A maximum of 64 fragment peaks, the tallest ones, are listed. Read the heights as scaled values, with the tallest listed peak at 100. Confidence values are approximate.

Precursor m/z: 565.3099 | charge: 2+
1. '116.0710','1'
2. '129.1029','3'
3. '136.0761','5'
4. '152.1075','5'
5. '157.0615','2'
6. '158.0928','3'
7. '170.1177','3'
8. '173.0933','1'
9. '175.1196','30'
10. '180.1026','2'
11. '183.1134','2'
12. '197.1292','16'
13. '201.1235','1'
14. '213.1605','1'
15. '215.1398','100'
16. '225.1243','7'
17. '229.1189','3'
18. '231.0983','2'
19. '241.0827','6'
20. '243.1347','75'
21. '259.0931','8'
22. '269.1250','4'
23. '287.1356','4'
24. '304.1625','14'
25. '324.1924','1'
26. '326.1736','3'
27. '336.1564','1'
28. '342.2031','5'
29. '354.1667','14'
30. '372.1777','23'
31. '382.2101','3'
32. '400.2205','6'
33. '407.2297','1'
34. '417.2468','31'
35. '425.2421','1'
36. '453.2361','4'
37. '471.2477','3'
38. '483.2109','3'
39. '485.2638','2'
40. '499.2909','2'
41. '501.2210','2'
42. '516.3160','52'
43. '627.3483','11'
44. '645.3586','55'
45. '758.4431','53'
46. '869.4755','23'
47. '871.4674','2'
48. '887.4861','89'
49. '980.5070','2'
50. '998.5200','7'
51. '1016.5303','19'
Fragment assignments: 175.1196 -> y1 | 304.1625 -> y2 | 417.2468 -> y3 | 516.3160 -> y4 | 645.3586 -> y5 | 758.4431 -> y6 | 887.4861 -> y7 | 1016.5303 -> y8 | 243.1347 -> b2 | 372.1777 -> b3 | 485.2638 -> b4 | 158.0928 -> y1-NH3 | 287.1356 -> y2-NH3 | 400.2205 -> y3-NH3 | 499.2909 -> y4-NH3 | 627.3483 -> y5-H2O | 869.4755 -> y7-H2O | 998.5200 -> y8-H2O | 225.1243 -> b2-H2O | 354.1667 -> b3-H2O | 215.1398 -> a2 | 201.1235 -> int(EV-CO) | 213.1605 -> int(VL) | 229.1189 -> int(EV) | 231.0983 -> int(EE-CO) | 241.0827 -> int(EE-H2O) | 259.0931 -> int(EE) | 324.1924 -> int(LEV-H2O) | 342.2031 -> int(LEV) | 471.2477 -> int(ELEV) | 501.2210 -> int(EELE)
Call: LEELEVLER
How sure: secure, 99%
Modifications: none; Chemical formula: C49H84N12O18; Monoisotopic mass: 1128.6027 Da; Bond coverage: 8 of 8; Source protein: Reticulon-4 (RTN4, Q9NQC3); Organism: Homo sapiens; Measured neutral mass: 1128.605 Da; Residues the ladder does not order: none

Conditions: The sample was taken from Homo sapiens. Peptide fragmentation: HCD.